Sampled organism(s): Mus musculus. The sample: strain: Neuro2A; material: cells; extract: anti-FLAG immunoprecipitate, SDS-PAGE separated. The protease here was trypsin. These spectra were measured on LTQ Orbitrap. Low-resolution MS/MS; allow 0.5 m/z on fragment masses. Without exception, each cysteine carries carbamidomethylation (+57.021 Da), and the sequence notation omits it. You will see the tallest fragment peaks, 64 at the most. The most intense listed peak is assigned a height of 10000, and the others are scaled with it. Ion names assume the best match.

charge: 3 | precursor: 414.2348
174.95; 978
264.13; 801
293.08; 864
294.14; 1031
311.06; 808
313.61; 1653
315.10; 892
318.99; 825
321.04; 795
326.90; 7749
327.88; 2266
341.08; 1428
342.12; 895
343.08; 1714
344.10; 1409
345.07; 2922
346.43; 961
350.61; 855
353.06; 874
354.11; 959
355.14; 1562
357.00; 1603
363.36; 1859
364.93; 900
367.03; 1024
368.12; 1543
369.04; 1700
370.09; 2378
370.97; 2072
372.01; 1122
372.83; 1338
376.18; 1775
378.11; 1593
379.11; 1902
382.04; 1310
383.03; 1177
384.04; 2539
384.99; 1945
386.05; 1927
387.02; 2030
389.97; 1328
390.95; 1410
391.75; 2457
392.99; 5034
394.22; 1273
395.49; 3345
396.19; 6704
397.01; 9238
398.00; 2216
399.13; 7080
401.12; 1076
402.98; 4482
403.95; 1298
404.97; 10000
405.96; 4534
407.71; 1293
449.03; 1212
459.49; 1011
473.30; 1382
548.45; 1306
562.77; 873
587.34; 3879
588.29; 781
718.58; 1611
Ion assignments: 174.95: y1 | 345.07: y3 | 473.30: y4 | 587.34: y5 | 294.14: y5++ | 449.03: b7++ | 588.29: y5 13C
Matches:
  KQHFINQAVR, very likely
Precursor error: -0.9 ppm
Bond coverage: 4 of 9
From protein: R3H domain-containing protein 4 (R3hdm4, Q4VBF2)
Protein positions: 44-53
Observed mass: 1239.683 Da